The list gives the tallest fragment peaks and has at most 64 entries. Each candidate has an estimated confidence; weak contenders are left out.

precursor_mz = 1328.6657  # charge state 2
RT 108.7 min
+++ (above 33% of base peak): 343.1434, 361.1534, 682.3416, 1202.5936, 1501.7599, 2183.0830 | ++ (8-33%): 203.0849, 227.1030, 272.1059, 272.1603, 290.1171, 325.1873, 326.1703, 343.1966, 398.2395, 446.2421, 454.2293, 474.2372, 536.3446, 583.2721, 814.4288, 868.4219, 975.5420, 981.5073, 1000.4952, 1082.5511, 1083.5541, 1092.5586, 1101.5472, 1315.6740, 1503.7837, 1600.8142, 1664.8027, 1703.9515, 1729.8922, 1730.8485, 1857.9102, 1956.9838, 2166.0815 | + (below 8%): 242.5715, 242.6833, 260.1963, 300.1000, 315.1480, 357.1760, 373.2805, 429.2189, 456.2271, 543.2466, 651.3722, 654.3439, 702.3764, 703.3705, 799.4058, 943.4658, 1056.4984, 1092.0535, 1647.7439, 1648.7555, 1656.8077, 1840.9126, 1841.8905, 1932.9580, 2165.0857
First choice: AMSAIPEVQEVWLTTGEYDYLLK
Est. probability: 0.99
Alternative assignments: nothing close
PTMs: none | Monoisotopic mass: 2655.3142 Da | Share of listed intensity explained: 76% | Bond coverage: 19 of 22 | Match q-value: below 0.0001 | From protein: Transcriptional regulator, AsnC family (Pden_4756, A1BBC3) | Taxon: Paracoccus denitrificans | Stretches of unproven order: A1-M2, P6-E7, L22-K23
Interpreted peaks:
* 2183.0830 = y18
* 343.1434 = b4-H2O
* 1501.7599 = y12
* 361.1534 = b4
* 1202.5936 = y10
* 682.3416 = int PEVQEV
* 1315.6740 = y11
* 583.2721 = int PEVQE
* 446.2421 = a5
* 1101.5472 = y9
* 1000.4952 = y8
* 272.1059 = b3-H2O
* 326.1703 = int PEV
* 474.2372 = b5
* 1600.8142 = y13
* 290.1171 = b3
* 454.2293 = int PEVQ
* 227.1030 = int PE
* 203.0849 = b2
* 1857.9102 = y15
* 1729.8922 = y14
* 1956.9838 = y16
* 272.1603 = int SAI
* 536.3446 = y4
* 2166.0815 = y18-NH3
* 814.4288 = y6
* 1840.9126 = y15-NH3
* 373.2805 = y3
* 651.3722 = y5
* 260.1963 = y2
* 357.1760 = int EVQ
* 456.2271 = b5-H2O
* 2165.0857 = y18-H2O
* 943.4658 = y7
* 1092.0535 = y18(2+)
* 799.4058 = b8
* 1056.4984 = b10
* 1656.8077 = b15

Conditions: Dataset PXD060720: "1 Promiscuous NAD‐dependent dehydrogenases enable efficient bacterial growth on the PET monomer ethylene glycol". Organism of origin: Paracoccus denitrificans SD1. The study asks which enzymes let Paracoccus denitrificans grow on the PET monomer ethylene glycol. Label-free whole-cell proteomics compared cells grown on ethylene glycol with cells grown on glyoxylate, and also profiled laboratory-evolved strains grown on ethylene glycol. The sample: material: cells. Digestion protease: trypsin. The measurements used Orbitrap Exploris 480 as the mass spectrometer and HCD for fragmentation.